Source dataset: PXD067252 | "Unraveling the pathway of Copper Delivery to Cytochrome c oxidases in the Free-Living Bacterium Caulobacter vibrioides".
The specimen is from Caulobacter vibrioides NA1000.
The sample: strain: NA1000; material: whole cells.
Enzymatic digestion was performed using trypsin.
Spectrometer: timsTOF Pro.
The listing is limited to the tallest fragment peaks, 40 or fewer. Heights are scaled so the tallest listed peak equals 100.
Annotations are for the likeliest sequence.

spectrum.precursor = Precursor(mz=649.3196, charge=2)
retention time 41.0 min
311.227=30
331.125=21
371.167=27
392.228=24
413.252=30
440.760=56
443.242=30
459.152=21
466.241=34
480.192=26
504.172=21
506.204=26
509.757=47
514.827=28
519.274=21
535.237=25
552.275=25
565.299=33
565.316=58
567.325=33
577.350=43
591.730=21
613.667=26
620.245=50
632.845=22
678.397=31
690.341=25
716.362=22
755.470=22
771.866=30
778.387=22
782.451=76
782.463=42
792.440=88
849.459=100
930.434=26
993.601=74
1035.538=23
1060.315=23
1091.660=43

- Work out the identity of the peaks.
  y4 466.24, b4 506.20, y9-NH3²⁺ 509.76, y5 565.32, b5 620.25, y6 678.40, y7 792.44, y8 849.46, y9 1035.54

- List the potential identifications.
  FDWGNIVYGAR (prob. 99%)

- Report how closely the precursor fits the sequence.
  Computed m/z 649.3198, giving -0.4 ppm error.

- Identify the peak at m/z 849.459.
  m/z 849.459 is identified as y8, representing the last 8 residues (GNIVYGAR), charge 1+.

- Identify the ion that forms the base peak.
  The ion at m/z 849.459 is y8, corresponding to the last 8 residues (GNIVYGAR), charge 1+.

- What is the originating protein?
  TonB-dependent receptor (CCNA_01047, A0A0H3C715), residues 565 to 575.